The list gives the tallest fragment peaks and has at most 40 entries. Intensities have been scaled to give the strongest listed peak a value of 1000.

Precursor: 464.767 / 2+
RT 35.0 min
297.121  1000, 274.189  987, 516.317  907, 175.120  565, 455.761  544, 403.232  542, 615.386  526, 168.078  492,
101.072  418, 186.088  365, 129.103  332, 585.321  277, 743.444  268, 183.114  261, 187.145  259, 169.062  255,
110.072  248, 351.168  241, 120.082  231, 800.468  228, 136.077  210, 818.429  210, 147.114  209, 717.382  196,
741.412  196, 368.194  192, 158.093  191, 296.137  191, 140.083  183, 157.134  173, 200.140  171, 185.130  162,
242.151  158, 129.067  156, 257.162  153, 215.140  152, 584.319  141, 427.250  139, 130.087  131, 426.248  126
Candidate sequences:
* QGQVLEVR: 99%
Modified residues: none; Theoretical neutral mass: 927.5138 Da; Bonds covered: 7 of 7; Protein match: V-type proton ATPase subunit B (VMA2, Q59PT0); Position in protein: 64-71; Precursor neutral mass: 927.519 Da; Order not shown by the fragments: none
Peaks accounted for: a(1) = 101.072, a(2) = 158.093, b(2)-H2O = 168.078, b(2)-NH3 = 169.062, y(1) = 175.120, b(2) = 186.088, y(2)-NH3 = 257.162, y(2) = 274.189, b(3)-H2O = 296.137, b(3)-NH3 = 297.121, y(3) = 403.232, p-H2O^2 = 455.761, y(4) = 516.317, y(5) = 615.386, y(6) = 743.444, y(7) = 800.468

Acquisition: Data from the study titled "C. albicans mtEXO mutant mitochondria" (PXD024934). organism=Candida albicans. The sample: material: isolated mitochondria; extract: FASP trypsin digest. Digestion: trypsin. Instrument used: LTQ Orbitrap Elite. Fragmentation used: HCD.